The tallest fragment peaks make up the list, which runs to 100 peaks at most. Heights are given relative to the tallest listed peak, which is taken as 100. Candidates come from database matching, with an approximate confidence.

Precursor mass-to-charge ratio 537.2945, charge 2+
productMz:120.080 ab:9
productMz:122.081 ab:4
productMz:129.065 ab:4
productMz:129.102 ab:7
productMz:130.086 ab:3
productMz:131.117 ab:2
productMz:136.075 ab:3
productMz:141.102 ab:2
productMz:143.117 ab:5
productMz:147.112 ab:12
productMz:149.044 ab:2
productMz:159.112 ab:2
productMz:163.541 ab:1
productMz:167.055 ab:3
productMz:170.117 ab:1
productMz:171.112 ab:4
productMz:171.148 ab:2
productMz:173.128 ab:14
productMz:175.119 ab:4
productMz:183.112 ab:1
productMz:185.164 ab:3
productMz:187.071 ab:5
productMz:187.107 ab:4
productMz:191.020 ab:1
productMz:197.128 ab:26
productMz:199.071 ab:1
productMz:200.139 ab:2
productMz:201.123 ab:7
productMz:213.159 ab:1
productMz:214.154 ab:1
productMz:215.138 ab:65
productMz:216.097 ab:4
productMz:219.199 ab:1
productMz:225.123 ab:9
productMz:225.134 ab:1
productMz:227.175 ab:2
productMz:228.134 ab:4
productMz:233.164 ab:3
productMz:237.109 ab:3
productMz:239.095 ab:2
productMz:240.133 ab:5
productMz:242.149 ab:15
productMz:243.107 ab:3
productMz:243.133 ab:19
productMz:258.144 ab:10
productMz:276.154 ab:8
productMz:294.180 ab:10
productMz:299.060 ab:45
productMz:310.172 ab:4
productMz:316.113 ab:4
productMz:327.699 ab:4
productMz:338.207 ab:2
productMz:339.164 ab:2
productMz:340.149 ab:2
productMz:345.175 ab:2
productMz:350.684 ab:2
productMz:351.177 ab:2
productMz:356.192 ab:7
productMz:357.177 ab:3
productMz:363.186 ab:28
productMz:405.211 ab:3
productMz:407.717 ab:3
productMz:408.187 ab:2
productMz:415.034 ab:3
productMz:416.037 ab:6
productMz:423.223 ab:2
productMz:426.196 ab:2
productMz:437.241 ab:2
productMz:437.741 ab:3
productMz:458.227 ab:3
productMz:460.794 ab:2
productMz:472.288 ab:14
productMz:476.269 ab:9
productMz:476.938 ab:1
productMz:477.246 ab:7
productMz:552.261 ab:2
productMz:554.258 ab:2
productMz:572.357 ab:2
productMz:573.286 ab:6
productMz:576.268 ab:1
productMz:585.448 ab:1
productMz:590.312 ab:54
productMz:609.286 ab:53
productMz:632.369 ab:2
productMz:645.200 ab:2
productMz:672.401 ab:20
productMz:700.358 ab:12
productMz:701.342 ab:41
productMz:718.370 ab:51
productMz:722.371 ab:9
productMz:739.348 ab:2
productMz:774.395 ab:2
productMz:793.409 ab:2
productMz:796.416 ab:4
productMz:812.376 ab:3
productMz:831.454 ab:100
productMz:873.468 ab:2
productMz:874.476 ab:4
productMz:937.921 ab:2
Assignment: EILQNLSEK
Conf.: confident
Molecular formula: C46H80N12O17; Calculated mass: 1072.5764 Da; Backbone bonds with an ion: 7 of 8
Matched peaks:
y7 831.454
a2 215.138
y5 590.312
y6 718.370
y6-NH3 701.342
y3 363.186
b2 243.133
int(LQ) 242.149
int(LS-CO) 173.128
y1 147.112
y6-H2O 700.358
y2-H2O 258.144
y4 476.269
b2-H2O 225.123
y2 276.154
int(LQN) 356.192
y1-H2O 129.102
int(LS) 201.123
y5-NH3 573.286
int(NL) 228.134
y7-NH3++ 407.717
y1-NH3 130.086
int(QN) 243.107
b3-H2O 338.207
y6-NH3++ 351.177
y3-H2O 345.175
y6-H2O++ 350.684
int(NL-CO) 200.139
int(IL) 227.175
int(LQ-CO) 214.154
int(LS-H2O) 183.112

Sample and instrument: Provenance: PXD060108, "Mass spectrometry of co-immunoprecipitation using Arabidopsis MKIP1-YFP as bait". The sample originates from Arabidopsis thaliana. Experimental condition: strain: Col-0; extract: anti-YFP co-immunoprecipitate. Cleaved with trypsin. Acquisition instrument: Q Exactive. Where isotope peaks gave a fragment's charge, it was converted to its singly charged m/z.